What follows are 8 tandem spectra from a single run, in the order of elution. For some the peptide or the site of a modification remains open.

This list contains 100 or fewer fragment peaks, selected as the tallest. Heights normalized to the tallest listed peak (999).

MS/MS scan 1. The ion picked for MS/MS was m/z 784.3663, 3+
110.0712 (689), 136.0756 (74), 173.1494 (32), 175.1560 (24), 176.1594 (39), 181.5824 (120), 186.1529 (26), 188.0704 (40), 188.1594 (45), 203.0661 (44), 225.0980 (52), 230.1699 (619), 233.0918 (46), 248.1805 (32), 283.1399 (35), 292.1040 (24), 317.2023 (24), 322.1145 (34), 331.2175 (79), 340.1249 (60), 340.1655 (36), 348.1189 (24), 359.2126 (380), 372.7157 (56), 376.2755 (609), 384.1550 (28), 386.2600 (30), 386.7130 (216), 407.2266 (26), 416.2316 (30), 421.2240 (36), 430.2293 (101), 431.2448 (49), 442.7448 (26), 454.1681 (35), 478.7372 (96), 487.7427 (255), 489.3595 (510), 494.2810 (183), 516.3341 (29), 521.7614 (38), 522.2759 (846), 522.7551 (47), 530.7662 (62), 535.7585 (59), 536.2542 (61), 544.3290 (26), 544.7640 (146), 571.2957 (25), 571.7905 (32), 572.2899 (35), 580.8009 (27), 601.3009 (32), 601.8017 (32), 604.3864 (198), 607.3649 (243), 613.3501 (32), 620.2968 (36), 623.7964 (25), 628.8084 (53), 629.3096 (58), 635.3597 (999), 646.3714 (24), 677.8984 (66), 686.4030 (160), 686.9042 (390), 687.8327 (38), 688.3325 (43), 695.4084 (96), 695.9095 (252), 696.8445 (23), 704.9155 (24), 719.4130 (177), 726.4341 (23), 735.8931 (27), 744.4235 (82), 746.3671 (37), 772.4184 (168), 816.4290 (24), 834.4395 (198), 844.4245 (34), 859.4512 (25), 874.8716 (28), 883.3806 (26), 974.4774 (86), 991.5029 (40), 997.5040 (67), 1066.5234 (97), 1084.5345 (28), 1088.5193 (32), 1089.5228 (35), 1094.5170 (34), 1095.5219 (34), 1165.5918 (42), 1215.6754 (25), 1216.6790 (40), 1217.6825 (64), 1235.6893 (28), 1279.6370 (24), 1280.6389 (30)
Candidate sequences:
1. [TMT6plex]-EYIHSDNVS[Phospho]YDDDIK[TMT6plex] (almost certain)
Modifications: a TMT 6/10/11-plex tag on the N-terminus, phosphorylation on S9 and a TMT 6/10/11-plex tag on K15
Molecular formula: C94[13C]8H154N21[15N]2O38P
Bond coverage: 13 of 14
Protein's organism: Plasmodium falciparum
Ions assigned:
| m/z | ion |
|---|---|
| 110.0712 | imm H |
| 136.0756 | imm Y |
| 203.0661 | internal SD |
| 225.0980 | internal HS |
| 230.1699 | tag ion |
| 322.1145 | internal HSD-H2O |
| 331.2175 | a1 |
| 340.1249 | internal HSD |
| 359.2126 | b1 |
| 376.2755 | y1 |
| 386.7130 | b4(2+) |
| 421.2240 | b5-H2O(2+) |
| 430.2293 | b5(2+) |
| 454.1681 | internal HSDN |
| 478.7372 | b6-H2O(2+) |
| 487.7427 | b6(2+) |
| 489.3595 | y2 |
| 494.2810 | a2 |
| 522.2759 | b2 |
| 535.7585 | b7-H2O(2+) |
| 536.2542 | b7-NH3(2+) |
| 544.7640 | b7(2+) |
| 604.3864 | y3 |
| 607.3649 | a3 |
| 628.8084 | b9-H3PO4(2+) |
| 629.3096 | b9-H3PO4(2+) M+1 |
| 635.3597 | b3 |
| 719.4130 | y4 |
| 744.4235 | a4 |
| 772.4184 | b4 |
| 816.4290 | y5-H2O |
| 834.4395 | y5 |
| 859.4512 | b5 |
| 974.4774 | b6 |
| 997.5040 | y6 |
| 1066.5234 | y7-H3PO4 |
| 1088.5193 | b7 |
| 1089.5228 | b7 M+1 |
| 1165.5918 | y8-H3PO4 |
| 1279.6370 | y9-H3PO4 |
| 1280.6389 | y9-H3PO4 M+1 |

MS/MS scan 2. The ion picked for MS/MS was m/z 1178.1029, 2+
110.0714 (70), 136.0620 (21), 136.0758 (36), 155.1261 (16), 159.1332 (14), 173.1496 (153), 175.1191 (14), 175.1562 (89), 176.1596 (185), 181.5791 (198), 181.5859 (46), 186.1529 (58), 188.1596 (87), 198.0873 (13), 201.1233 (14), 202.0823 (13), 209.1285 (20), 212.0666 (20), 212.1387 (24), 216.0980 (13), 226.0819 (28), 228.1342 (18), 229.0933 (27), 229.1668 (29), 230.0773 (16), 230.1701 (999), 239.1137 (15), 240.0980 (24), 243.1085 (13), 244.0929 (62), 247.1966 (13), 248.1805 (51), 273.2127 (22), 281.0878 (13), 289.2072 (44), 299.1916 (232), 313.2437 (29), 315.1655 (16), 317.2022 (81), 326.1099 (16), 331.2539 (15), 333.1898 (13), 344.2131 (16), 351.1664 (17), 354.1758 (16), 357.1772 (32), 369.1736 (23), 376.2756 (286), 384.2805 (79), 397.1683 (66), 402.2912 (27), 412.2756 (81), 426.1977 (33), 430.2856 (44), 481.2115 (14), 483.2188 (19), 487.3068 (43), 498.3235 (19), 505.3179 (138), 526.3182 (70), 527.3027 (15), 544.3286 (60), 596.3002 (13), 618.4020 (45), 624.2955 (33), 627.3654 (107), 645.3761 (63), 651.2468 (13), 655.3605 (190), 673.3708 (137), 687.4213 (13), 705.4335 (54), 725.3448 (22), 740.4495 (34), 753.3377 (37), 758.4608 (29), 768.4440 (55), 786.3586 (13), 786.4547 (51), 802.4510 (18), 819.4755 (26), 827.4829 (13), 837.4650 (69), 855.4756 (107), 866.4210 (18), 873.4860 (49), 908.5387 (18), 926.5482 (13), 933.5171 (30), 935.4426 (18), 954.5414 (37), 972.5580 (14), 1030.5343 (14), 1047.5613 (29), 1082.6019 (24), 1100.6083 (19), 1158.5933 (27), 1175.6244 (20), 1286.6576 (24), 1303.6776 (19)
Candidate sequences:
1. [TMT6plex]-S[Phospho]INEISVQQNNNSIEK[TMT6plex] (highly likely)
2. [TMT6plex]-SINEIS[Phospho]VQQNNNSIEK[TMT6plex] (less likely)
These differ only in where the modification sits.
Modifications: a TMT 6/10/11-plex tag on the N-terminus, phosphorylation on S1 and a TMT 6/10/11-plex tag on K16
Molecular formula: C90[13C]8H166N25[15N]2O37P
Bond coverage: 13 of 15
Protein's organism: Plasmodium falciparum
Ions assigned (first sequence):
| m/z | ion |
|---|---|
| 230.1701 | tag ion |
| 315.1655 | internal SVQ |
| 357.1772 | internal INE |
| 369.1736 | a1 |
| 376.2756 | y1 |
| 397.1683 | b1 |
| 412.2756 | b2-H3PO4 |
| 487.3068 | y2-H2O |
| 505.3179 | y2 |
| 526.3182 | b3-H3PO4 |
| 596.3002 | a3 |
| 618.4020 | y3 |
| 624.2955 | b3 |
| 655.3605 | b4-H3PO4 |
| 687.4213 | y4-H2O |
| 705.4335 | y4 |
| 725.3448 | a4 |
| 753.3377 | b4 |
| 768.4440 | b5-H3PO4 |
| 802.4510 | y5-NH3 |
| 819.4755 | y5 |
| 855.4756 | b6-H3PO4 |
| 866.4210 | b5 |
| 933.5171 | y6 |
| 935.4426 | b6-H2O |
| 954.5414 | b7-H3PO4 |
| 1030.5343 | y7-NH3 |
| 1047.5613 | y7 |
| 1082.6019 | b8-H3PO4 |
| 1158.5933 | y8-NH3 |
| 1175.6244 | y8 |
| 1286.6576 | y9-NH3 |
| 1303.6776 | y9 |

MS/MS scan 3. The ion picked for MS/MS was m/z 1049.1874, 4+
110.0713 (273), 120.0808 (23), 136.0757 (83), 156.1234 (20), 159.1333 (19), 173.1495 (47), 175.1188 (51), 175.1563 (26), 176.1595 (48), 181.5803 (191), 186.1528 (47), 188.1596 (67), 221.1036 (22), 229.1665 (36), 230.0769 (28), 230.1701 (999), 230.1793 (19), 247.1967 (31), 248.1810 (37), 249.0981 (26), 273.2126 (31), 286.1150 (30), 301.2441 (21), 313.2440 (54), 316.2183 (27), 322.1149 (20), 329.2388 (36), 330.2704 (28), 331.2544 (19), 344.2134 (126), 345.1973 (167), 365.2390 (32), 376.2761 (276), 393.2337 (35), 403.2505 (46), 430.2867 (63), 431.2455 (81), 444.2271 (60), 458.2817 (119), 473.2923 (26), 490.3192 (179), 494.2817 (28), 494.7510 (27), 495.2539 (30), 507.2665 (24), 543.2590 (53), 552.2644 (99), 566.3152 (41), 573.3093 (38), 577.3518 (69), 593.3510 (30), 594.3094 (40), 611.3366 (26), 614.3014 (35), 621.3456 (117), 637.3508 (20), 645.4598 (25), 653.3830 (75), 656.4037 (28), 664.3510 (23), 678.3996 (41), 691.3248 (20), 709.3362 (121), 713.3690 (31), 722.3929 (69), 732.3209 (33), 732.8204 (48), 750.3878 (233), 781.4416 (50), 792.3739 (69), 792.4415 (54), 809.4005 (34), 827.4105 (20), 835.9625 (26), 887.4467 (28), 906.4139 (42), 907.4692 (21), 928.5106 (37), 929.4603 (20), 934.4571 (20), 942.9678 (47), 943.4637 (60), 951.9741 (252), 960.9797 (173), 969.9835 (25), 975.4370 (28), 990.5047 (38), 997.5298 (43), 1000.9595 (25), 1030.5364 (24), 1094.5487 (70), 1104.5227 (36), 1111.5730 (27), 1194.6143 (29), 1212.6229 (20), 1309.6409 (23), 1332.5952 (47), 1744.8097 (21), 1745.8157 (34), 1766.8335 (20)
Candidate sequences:
1. [TMT6plex]-DIYEHTDMNDY[Phospho]MS[Phospho]DEDRLPSSHVM[Oxidation]DNTSNK[TMT6plex] (less likely)
2. [TMT6plex]-DIYEHTDMNDYM[Oxidation]S[Phospho]DEDRLPSS[Phospho]HVMDNTSNK[TMT6plex] (less likely)
3. [TMT6plex]-DIYEHTDMNDYM[Oxidation]S[Phospho]DEDRLPS[Phospho]SHVMDNTSNK[TMT6plex] (less likely)
4. [TMT6plex]-DIYEHTDMNDYM[Oxidation]SDEDRLPS[Phospho]S[Phospho]HVMDNTSNK[TMT6plex] (less likely)
These differ only in where the modification sits.
Ions assigned (first sequence):
| m/z | ion |
|---|---|
| 110.0713 | imm H |
| 136.0757 | imm Y |
| 230.1701 | tag ion |
| 345.1973 | b1 |
| 376.2761 | y1 |
| 430.2867 | a2 |
| 444.2271 | b5(2+) |
| 458.2817 | b2 |
| 473.2923 | y2-NH3 |
| 490.3192 | y2 |
| 494.7510 | b6(2+) |
| 495.2539 | b6(2+) M+1 |
| 543.2590 | b7-H2O(2+) |
| 552.2644 | b7(2+) |
| 577.3518 | y3 |
| 593.3510 | a3 |
| 621.3456 | b3 |
| 678.3996 | y4 |
| 722.3929 | a4 |
| 732.3209 | b10(2+) |
| 732.8204 | b10(2+) M+1 |
| 750.3878 | b4 |
| 792.4415 | y5 |
| 887.4467 | b5 |
| 907.4692 | y6 |
| 990.5047 | y7-CH4SO |

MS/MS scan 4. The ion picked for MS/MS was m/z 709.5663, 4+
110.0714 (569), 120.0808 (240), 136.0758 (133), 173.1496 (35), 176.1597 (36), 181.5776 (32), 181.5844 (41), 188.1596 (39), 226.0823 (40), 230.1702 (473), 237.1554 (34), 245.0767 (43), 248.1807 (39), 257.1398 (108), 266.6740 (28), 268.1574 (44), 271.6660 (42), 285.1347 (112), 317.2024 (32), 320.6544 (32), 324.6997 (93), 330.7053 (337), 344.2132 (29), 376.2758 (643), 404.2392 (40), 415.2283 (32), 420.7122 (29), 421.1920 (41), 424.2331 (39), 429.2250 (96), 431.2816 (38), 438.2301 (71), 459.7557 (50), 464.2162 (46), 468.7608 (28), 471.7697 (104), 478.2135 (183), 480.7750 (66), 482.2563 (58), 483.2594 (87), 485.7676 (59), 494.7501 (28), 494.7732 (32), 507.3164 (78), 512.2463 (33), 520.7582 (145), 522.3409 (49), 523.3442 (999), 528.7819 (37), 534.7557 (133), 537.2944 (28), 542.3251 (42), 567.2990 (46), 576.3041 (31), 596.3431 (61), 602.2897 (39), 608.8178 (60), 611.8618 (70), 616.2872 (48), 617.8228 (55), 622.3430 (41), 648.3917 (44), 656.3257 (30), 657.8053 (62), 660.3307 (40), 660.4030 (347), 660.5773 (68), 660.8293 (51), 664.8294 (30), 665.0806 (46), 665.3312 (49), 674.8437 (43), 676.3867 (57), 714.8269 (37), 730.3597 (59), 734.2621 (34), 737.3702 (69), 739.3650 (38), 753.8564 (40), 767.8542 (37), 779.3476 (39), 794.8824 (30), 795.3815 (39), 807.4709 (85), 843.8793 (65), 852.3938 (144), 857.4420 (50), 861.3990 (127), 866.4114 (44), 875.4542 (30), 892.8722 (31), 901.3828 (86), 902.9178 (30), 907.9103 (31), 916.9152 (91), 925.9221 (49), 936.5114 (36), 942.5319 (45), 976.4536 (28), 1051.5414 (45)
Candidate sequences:
1. [TMT6plex]-SRS[Phospho]SNNIYT[Phospho]NEEDEFHFK[TMT6plex] (highly likely)
Modifications: a TMT 6/10/11-plex tag on the N-terminus, phosphorylation on S3, phosphorylation on T9 and a TMT 6/10/11-plex tag on K18
Molecular formula: C111[13C]8H179N29[15N]2O45P2
Bond coverage: 13 of 17
Protein's organism: Plasmodium falciparum
Ions assigned:
| m/z | ion |
|---|---|
| 110.0714 | imm H |
| 120.0808 | imm F |
| 136.0758 | imm Y |
| 230.1702 | tag ion |
| 237.1554 | b2(2+) |
| 245.0767 | internal ED |
| 257.1398 | internal FH-CO |
| 271.6660 | b3-H3PO4(2+) |
| 285.1347 | internal FH |
| 317.2024 | b1 |
| 320.6544 | b3(2+) |
| 330.7053 | y3(2+) |
| 376.2758 | y1 |
| 404.2392 | y4(2+) |
| 421.1920 | b5(2+) |
| 429.2250 | b6-H3PO4(2+) |
| 459.7557 | y5-H2O(2+) |
| 468.7608 | y5(2+) |
| 478.2135 | b6(2+) |
| 485.7676 | b7-H3PO4(2+) |
| 523.3442 | y2 |
| 534.7557 | b7(2+) |
| 542.3251 | b3-H3PO4 |
| 567.2990 | b8-H3PO4(2+) |
| 616.2872 | b8(2+) |
| 657.8053 | b9-H3PO4(2+) |
| 660.4030 | y3 |
| 714.8269 | b10-H3PO4(2+) |
| 753.8564 | y10-H3PO4(2+) |
| 779.3476 | b11-H3PO4(2+) |
| 807.4709 | y4 |
| 857.4420 | b6-H3PO4 |
| 901.3828 | b13-H3PO4(2+) |
| 936.5114 | y5 |
| 1051.5414 | y6 |

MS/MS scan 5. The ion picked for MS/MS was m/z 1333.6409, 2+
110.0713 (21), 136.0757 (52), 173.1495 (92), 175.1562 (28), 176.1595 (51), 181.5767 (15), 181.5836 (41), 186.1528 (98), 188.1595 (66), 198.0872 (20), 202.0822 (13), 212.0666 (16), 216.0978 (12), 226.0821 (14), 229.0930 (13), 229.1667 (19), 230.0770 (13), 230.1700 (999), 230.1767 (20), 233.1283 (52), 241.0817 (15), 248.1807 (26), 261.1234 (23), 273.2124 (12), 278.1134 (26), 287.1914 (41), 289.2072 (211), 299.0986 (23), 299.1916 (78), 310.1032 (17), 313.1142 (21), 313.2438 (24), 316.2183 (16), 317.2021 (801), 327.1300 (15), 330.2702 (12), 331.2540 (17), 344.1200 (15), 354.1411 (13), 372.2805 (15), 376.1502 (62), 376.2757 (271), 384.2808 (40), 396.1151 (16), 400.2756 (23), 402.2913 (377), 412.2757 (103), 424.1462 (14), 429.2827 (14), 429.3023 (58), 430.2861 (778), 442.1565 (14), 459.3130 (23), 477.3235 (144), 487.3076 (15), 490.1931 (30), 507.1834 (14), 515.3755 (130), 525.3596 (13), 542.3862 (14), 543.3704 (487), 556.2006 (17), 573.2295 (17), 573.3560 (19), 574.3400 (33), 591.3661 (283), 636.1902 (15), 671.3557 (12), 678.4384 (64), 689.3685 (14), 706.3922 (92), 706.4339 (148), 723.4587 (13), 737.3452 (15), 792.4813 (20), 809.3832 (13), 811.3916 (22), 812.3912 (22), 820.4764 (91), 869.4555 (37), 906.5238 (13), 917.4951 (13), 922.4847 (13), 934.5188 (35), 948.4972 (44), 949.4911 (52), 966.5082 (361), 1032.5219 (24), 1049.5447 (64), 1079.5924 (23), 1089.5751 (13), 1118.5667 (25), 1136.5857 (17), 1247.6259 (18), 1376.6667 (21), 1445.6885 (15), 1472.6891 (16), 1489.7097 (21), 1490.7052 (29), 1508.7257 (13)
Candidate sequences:
1. [TMT6plex]-SIIYNNDS[Phospho]QENIPYDNTK[TMT6plex] (almost certain)
Modifications: a TMT 6/10/11-plex tag on the N-terminus, phosphorylation on S8 and a TMT 6/10/11-plex tag on K18
Molecular formula: C107[13C]8H179N26[15N]2O42P
Bond coverage: 14 of 17
Protein's organism: Plasmodium falciparum
Ions assigned:
| m/z | ion |
|---|---|
| 136.0757 | imm Y |
| 198.0872 | internal NT-H2O |
| 202.0822 | internal ND-CO |
| 216.0978 | internal NT |
| 229.0930 | internal NN |
| 230.0770 | internal ND |
| 230.1700 | tag ion |
| 233.1283 | internal PY-CO |
| 261.1234 | internal PY |
| 278.1134 | internal YN |
| 289.2072 | a1 |
| 317.2021 | b1 |
| 344.1200 | internal NND |
| 376.1502 | internal PYD |
| 376.2757 | y1 |
| 402.2913 | a2 |
| 412.2757 | b2-H2O |
| 430.2861 | b2 |
| 459.3130 | y2-H2O |
| 477.3235 | y2 |
| 490.1931 | internal PYDN |
| 507.1834 | internal YNND |
| 515.3755 | a3 |
| 525.3596 | b3-H2O |
| 543.3704 | b3 |
| 573.3560 | y3-H2O |
| 574.3400 | y3-NH3 |
| 591.3661 | y3 |
| 678.4384 | a4 |
| 689.3685 | y4-NH3 |
| 706.3922 | y4 |
| 706.4339 | b4 |
| 792.4813 | a5 |
| 820.4764 | b5 |
| 869.4555 | y5 |
| 906.5238 | a6 |
| 917.4951 | b6-NH3 |
| 934.5188 | b6 |
| 948.4972 | y6-H2O |
| 949.4911 | y6-NH3 |
| 966.5082 | y6 |
| 1032.5219 | b7-NH3 |
| 1049.5447 | b7 |
| 1079.5924 | y7 |
| 1118.5667 | b8-H3PO4 |
| 1489.7097 | b11-H3PO4 |
| 1490.7052 | b11-H3PO4 M+1 |

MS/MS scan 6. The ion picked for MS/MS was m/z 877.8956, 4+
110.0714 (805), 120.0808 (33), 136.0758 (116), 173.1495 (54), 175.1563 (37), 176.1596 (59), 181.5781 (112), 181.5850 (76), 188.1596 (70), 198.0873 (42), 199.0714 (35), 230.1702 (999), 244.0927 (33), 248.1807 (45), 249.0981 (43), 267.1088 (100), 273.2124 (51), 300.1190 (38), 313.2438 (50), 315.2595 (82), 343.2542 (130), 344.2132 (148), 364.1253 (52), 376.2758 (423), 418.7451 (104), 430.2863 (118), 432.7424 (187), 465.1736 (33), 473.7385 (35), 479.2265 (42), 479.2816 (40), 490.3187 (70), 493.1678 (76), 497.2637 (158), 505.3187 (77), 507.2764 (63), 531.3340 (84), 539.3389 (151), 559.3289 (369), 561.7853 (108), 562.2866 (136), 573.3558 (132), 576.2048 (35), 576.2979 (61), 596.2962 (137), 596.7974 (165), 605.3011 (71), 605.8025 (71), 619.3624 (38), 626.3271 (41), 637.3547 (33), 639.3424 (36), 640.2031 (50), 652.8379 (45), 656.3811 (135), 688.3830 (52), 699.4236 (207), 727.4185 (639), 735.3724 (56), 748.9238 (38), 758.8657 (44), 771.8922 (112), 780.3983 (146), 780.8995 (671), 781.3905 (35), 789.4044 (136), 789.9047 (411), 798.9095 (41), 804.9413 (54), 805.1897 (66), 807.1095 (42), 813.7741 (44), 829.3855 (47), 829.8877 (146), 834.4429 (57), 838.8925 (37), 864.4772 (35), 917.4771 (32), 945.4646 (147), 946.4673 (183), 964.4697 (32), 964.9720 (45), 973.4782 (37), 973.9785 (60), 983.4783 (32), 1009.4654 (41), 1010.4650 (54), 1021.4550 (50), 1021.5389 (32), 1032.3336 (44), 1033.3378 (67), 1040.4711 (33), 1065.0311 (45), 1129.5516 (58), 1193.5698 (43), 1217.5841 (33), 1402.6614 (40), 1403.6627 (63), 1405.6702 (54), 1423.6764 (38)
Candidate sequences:
1. [TMT6plex]-LSEPAHEES[Phospho]IYFTYRS[Phospho]VTPC[Carbamidomethyl]DM[Oxidation]NK[TMT6plex] (less likely)
2. [TMT6plex]-LSEPAHEES[Phospho]IYFTY[Phospho]RSVTPC[Carbamidomethyl]DM[Oxidation]NK[TMT6plex] (less likely)
3. [TMT6plex]-LSEPAHEES[Phospho]IYFT[Phospho]YRSVTPC[Carbamidomethyl]DM[Oxidation]NK[TMT6plex] (less likely)
4. [TMT6plex]-LSEPAHEES[Phospho]IY[Phospho]FTYRSVTPC[Carbamidomethyl]DM[Oxidation]NK[TMT6plex] (less likely)
These differ only in where the modification sits.
Protein's organism: Plasmodium falciparum
Ions assigned (first sequence):
| m/z | ion |
|---|---|
| 110.0714 | imm H |
| 120.0808 | imm F |
| 136.0758 | imm Y |
| 230.1702 | tag ion |
| 315.2595 | a1 |
| 343.2542 | b1 |
| 376.2758 | y1 |
| 430.2863 | b2 |
| 432.7424 | b6(2+) |
| 465.1736 | internal S[Phospho]VTP |
| 490.3187 | y2 |
| 497.2637 | b7(2+) |
| 531.3340 | a3 |
| 559.3289 | b3 |
| 561.7853 | b8(2+) |
| 562.2866 | b8(2+) M+1 |
| 573.3558 | y3-CH4SO |
| 596.2962 | b9-H3PO4(2+) |
| 596.7974 | b9-H3PO4(2+) M+1 |
| 637.3547 | y3 |
| 652.8379 | b10-H3PO4(2+) |
| 656.3811 | b4 |
| 688.3830 | y4-CH4SO |
| 699.4236 | a5 |
| 727.4185 | b5 |
| 864.4772 | b6 |
| 945.4646 | y6-CH4SO |
| 1009.4654 | y6 |

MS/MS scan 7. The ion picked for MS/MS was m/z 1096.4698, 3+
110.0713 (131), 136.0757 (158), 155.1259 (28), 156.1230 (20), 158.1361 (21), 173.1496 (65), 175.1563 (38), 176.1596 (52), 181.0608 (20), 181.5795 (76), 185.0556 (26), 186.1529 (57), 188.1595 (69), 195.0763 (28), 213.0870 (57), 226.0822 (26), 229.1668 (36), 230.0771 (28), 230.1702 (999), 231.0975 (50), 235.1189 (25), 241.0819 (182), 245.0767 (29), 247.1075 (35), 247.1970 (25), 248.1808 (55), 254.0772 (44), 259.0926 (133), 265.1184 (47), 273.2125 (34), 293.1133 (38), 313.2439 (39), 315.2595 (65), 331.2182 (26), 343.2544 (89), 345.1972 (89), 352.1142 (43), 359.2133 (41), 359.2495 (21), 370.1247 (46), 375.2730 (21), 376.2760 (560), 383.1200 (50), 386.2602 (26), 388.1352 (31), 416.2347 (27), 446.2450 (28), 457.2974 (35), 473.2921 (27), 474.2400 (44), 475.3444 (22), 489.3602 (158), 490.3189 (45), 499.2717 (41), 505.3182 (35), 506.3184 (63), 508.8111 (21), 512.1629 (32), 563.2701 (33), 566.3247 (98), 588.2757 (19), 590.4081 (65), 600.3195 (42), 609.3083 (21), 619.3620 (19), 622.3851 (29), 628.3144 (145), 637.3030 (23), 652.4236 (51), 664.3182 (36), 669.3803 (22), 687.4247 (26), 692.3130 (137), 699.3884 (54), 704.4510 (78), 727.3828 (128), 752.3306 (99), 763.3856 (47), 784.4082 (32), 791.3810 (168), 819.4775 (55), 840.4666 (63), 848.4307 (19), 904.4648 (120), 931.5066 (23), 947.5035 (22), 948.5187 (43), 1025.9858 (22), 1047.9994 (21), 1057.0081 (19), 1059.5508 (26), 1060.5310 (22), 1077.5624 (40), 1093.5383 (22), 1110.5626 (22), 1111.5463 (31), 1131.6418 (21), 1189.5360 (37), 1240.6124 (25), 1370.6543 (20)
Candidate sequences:
1. [TMT6plex]-EGM[Oxidation]EVLSS[Phospho]DEEEEEEYEEDNTLK[TMT6plex] (about even)
2. [TMT6plex]-EGM[Oxidation]EVLS[Phospho]SDEEEEEEYEEDNTLK[TMT6plex] (about even)
These differ only in where the modification sits.
Protein's organism: Plasmodium falciparum
Ions assigned (first sequence):
| m/z | ion |
|---|---|
| 136.0757 | imm Y |
| 230.1702 | tag ion |
| 331.2182 | a1 |
| 359.2133 | b1 |
| 359.2495 | y1-NH3 |
| 370.1247 | internal EEE-H2O |
| 376.2760 | y1 |
| 388.1352 | internal EEE |
| 416.2347 | b2 |
| 489.3602 | y2 |
| 499.2717 | b3-CH4SO |
| 563.2701 | b3 |
| 590.4081 | y3 |
| 628.3144 | b4-CH4SO |
| 664.3182 | a4 |
| 687.4247 | y4-NH3 |
| 692.3130 | b4 |
| 704.4510 | y4 |
| 727.3828 | b5-CH4SO |
| 763.3856 | a5 |
| 791.3810 | b5 |
| 819.4775 | y5 |
| 840.4666 | b6-CH4SO |
| 904.4648 | b6 |
| 948.5187 | y6 |
| 1059.5508 | y7-H2O |
| 1077.5624 | y7 |

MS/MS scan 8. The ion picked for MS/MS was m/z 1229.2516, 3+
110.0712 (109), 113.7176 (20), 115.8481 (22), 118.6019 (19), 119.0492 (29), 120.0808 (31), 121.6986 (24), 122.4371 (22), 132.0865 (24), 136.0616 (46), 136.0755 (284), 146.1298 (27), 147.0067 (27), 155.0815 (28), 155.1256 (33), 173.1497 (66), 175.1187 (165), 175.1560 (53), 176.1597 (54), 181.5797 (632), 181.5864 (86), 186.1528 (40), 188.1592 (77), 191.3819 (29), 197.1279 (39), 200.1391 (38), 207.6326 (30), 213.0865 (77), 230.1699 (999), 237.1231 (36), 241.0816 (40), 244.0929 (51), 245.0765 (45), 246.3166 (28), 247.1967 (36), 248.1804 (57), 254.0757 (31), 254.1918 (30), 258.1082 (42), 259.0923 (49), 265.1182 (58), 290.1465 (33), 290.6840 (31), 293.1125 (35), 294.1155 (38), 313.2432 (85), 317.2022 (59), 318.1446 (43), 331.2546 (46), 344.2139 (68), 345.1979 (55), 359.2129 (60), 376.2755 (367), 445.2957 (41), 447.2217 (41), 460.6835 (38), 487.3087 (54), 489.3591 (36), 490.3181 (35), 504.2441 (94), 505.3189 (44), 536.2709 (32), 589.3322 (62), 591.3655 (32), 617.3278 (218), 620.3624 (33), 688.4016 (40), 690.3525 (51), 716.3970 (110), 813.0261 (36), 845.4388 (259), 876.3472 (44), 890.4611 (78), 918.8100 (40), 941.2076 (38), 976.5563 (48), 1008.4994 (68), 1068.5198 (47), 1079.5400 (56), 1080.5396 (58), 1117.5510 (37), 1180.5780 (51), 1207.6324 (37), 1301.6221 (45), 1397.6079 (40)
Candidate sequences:
1. [TMT6plex]-GC[Carbamidomethyl]GIVEYATYEEAQEAISS[Phospho]LNDSK[TMT6plex]LEDR (less likely)
2. [TMT6plex]-GC[Carbamidomethyl]GIVEYATYEEAQEAIS[Phospho]SLNDSK[TMT6plex]LEDR (less likely)
3. [TMT6plex]-GC[Carbamidomethyl]GIVEYATY[Phospho]EEAQEAISSLNDSK[TMT6plex]LEDR (less likely)
4. [TMT6plex]-GC[Carbamidomethyl]GIVEYATYEEAQEAISSLNDS[Phospho]K[TMT6plex]LEDR (less likely)
These differ only in where the modification sits.
Protein's organism: Plasmodium falciparum
Ions assigned (first sequence):
| m/z | ion |
|---|---|
| 136.0755 | imm Y |
| 175.1187 | y1 |
| 230.1699 | tag ion |
| 290.1465 | y2 |
| 447.2217 | b2 |
| 504.2441 | b3 |
| 589.3322 | a4 |
| 617.3278 | b4 |
| 688.4016 | a5 |
| 716.3970 | b5 |
| 845.4388 | b6 |
| 976.5563 | y6 |
| 1008.4994 | b7 |
| 1079.5400 | b8 |
| 1080.5396 | b8 M+1 |
| 1180.5780 | b9 |

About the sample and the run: Sample source (organism): Plasmodium falciparum 3D7. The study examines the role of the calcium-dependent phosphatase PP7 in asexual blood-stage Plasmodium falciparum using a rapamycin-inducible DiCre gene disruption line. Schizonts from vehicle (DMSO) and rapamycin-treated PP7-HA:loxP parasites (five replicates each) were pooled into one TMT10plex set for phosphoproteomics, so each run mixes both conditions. Digestion protease: trypsin. Instrument = Orbitrap Eclipse; fragmentation = HCD.